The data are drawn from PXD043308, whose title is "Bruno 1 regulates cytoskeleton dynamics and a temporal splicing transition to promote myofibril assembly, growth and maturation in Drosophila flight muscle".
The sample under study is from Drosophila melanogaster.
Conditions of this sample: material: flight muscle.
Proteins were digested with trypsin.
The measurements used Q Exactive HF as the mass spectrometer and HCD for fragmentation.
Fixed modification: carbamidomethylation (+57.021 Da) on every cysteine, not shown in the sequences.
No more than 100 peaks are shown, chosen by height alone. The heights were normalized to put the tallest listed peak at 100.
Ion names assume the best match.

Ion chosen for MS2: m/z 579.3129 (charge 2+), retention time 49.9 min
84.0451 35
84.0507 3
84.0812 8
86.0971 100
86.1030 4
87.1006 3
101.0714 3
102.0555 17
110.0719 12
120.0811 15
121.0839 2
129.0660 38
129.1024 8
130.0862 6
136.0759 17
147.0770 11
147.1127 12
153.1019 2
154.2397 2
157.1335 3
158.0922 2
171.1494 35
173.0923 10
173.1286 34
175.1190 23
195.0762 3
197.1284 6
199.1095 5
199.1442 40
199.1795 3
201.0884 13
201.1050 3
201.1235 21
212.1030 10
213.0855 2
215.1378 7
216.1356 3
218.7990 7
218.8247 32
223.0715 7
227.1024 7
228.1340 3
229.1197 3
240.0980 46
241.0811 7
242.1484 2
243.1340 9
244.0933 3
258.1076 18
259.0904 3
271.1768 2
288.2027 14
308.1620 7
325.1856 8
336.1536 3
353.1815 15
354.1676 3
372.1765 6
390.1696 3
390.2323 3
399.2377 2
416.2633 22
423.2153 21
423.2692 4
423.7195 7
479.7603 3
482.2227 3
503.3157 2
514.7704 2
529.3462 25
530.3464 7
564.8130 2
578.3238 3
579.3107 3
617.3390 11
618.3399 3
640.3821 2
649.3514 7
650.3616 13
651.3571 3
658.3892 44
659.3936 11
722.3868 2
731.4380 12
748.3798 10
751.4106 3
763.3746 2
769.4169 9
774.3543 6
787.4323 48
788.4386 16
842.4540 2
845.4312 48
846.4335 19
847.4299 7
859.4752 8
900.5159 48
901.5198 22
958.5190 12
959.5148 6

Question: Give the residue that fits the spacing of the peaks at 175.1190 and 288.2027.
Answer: Spacing 113.0837 -> leucine or isoleucine (L/I), residue mass 113.0841.

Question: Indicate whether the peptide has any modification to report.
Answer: The answer is no.

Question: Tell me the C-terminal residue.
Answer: Arginine, i.e. R.

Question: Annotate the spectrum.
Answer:
* 175.12 = y1+
* 288.20 = y2+
* 416.26 = y3+
* 529.35 = y4+
* 658.39 = y5+
* 787.43 = y6+
* 900.52 = y7+
* 258.11 = b2+
* 158.09 = y1-NH3+
* 271.18 = y2-NH3+
* 399.24 = y3-NH3+
* 640.38 = y5-H2O+
* 769.42 = y6-H2O+
* 240.10 = b2-H2O+
* 241.08 = b2-NH3+
* 353.18 = b3-H2O+
* 354.17 = b3-NH3+
* 482.22 = b4-H2O+
* 102.06 = a1+
* 579.31 = precursor++
* 372.18 = int. LEE
* 84.05 = imm E-H2O
* 86.10 = imm L/I
* 101.07 = imm Q
* 87.10 = imm L/I isotope
* 530.35 = y4+ isotope
* 659.39 = y5+ isotope
* 788.44 = y6+ isotope
* 901.52 = y7+ isotope

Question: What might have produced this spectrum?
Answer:
  EQLEEIQLR 0.99
Likely interfering peptide: VVLPMNSQIR (2+), giving b2+ 199.14, y5+ 617.34, y6+ 748.38, y7+ 845.43, y8+ 958.52